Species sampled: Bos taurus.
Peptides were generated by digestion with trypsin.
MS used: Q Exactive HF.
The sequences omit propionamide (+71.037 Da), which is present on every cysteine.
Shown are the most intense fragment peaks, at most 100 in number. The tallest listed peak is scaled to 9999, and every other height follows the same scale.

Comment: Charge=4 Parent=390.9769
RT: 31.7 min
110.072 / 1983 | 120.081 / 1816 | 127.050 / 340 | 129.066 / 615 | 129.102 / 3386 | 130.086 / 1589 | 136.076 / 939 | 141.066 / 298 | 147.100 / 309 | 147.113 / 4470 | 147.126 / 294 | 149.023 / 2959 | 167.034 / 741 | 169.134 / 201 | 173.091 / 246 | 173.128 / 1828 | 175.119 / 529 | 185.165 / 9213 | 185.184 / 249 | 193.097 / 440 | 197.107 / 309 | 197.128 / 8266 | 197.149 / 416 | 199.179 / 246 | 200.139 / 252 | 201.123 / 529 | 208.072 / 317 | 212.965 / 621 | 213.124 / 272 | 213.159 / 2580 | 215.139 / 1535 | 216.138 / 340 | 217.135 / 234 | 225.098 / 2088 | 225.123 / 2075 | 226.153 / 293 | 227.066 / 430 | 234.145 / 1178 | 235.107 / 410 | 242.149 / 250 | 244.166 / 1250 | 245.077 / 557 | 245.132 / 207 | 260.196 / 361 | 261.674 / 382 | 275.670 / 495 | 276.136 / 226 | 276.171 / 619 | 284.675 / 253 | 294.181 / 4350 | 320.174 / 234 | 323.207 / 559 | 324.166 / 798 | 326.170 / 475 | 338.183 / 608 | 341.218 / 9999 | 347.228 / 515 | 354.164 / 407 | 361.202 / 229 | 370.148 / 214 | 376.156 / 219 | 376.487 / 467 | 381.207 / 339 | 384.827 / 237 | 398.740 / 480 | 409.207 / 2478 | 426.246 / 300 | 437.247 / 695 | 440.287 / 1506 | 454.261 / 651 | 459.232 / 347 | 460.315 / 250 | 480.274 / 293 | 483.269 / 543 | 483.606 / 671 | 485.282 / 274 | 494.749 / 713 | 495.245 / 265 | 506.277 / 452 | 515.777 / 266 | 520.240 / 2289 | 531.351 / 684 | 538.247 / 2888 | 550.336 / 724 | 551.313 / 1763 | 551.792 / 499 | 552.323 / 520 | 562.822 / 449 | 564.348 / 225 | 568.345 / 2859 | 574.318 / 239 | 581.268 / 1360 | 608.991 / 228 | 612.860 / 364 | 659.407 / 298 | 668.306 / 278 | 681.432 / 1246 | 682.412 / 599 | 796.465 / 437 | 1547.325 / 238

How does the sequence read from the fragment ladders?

With m/z 390.9769 and charge 4+, the precursor has a neutral mass of 1559.878 Da.

In the y series, reading runs from the C-terminus and begins at water plus a proton (19.018):
y1 147.113: +128.095 = K
y2 234.145: +87.032 = S
y3 347.228: +113.083 = L/I
y4 460.315: +113.087 = L/I
y5 531.351: +71.036 = A
y6 659.407: +128.056 = Q
y7 796.465: +137.058 = H
MH+ - last y ion: 764.42 = residues not identified by this step

b ions in order from the N-terminus, measured from a proton (1.007):
b2 201.123: +200.116 = tentatively L/I + S, or T + V, order unknown
b3 338.183: +137.060 = H
b4 437.247: +99.064 = V
b5 550.336: +113.089 = L/I

b 550.336 plus y 796.465 differs from the neutral mass plus two protons by 215.09 = tentatively N + T, or Q + S, order unknown

These singly charged ions give only part of the sequence: [gap 200.116]HVL[gap 215.09]HQALLSK. I and L are not distinguished.

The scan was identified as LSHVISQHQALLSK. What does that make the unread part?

200.116 Da is LS, whose residues add up to 200.116.
215.09 Da is SQ, whose residues add up to 215.091.
Peptide mass: 1559.878 Da (calculated).

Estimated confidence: 0.99
Marked peaks: 147.113: y_1 | 234.145: y_2 | 347.228: y_3 | 460.315: y_4 | 531.351: y_5 | 659.407: y_6 | 796.465: y_7 | 398.740: y_7^2 | 506.277: y_9^2 | 562.822: y_10^2 | 454.261: y_12^3 | 483.269: y_13^3 | 201.123: b_2 | 338.183: b_3 | 437.247: b_4 | 550.336: b_5 | 275.670: b_5^2 | 515.777: b_9^2 | 129.102: y_1-H2O | 130.086: y_1-NH3 | 216.138: y_2-H2O | 320.174: b_3-H2O | 173.128: a_2 | 110.072: imm H | 483.606: y_13^3 iso1